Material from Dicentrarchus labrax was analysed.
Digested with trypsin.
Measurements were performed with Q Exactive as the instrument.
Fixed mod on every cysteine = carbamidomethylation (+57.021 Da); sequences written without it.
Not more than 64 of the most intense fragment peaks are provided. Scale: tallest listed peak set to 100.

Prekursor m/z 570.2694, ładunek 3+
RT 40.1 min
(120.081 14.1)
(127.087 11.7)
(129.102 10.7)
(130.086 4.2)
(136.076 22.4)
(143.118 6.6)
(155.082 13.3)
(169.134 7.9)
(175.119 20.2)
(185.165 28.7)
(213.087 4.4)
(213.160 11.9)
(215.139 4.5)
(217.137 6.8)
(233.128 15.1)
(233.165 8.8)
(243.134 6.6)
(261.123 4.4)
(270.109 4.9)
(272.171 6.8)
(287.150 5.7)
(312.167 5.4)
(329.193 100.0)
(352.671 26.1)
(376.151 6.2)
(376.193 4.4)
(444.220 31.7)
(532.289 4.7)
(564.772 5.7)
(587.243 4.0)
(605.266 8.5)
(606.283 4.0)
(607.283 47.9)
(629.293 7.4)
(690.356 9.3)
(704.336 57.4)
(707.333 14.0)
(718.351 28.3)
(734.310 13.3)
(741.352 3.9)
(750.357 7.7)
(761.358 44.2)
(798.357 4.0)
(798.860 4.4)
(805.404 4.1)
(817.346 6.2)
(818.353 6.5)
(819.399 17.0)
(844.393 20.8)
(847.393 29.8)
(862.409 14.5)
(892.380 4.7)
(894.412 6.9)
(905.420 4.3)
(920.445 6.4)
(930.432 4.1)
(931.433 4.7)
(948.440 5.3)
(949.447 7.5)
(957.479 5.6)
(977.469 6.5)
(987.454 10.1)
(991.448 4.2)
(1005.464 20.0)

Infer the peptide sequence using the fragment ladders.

The neutral mass is 1707.786 Da for the 3+ precursor at m/z 570.2694.

y ladder, read from the C-terminal end, beginning with water plus a proton (19.018):
y1 175.119: +156.101 = R
y2 272.171: +97.052 = P
y3 329.193: +57.022 = G
y4 444.220: +115.027 = D
y5 607.283: +163.063 = Y
y6 704.336: +97.053 = P
y7 761.358: +57.022 = G
y8 862.409: +101.051 = T
y9 991.448: +129.039 = E
Between the last y ion and the whole peptide (MH+): 717.35 = an open gap

Here is the b series, read from the N-terminus and starting from a proton (1.007):
b? 532.289: +531.282 = an open gap
b? 718.351: +186.062 = a gap that fits W, or A + D, or E + G (order open)
b? 847.393: +129.042 = E
b? 948.440: +101.047 = T
b? 1005.464: +57.024 = G

Reading, N- to C-terminus: [531.282][186.062]ETGPYDGPR (unresolved stretches are given as masses).

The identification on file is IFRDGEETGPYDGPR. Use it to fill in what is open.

531.282: IFRD, 531.281 by calculation
186.062: GE, 186.064 by calculation
Calculated mass 1707.785 Da; observed 1707.786 Da.

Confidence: very strong
Explained peaks: 120.081 F immonium, 127.087 internal GP-CO, 136.076 Y immonium, 155.082 internal GP, 175.119 y(1), 233.128 internal PY-CO, 233.165 a(2), 261.123 internal PY, 270.109 internal DGP, 272.171 y(2), 312.167 y(3)-NH3, 329.193 y(3), 352.671 y(6)++, 376.151 internal PYD, 444.220 y(4), 532.289 b(4), 607.283 y(5), 690.356 a(6), 704.336 y(6), 718.351 b(6), 761.358 y(7), 798.357 y(14)++, 798.860 y(14)++ M+1, 819.399 a(7), 844.393 y(8)-H2O, 847.393 b(7), 862.409 y(8), 920.445 a(8), 930.432 b(8)-H2O, 931.433 b(8)-H2O M+1, 948.440 b(8), 977.469 a(9), 987.454 b(9)-H2O, 991.448 y(9), 1005.464 b(9)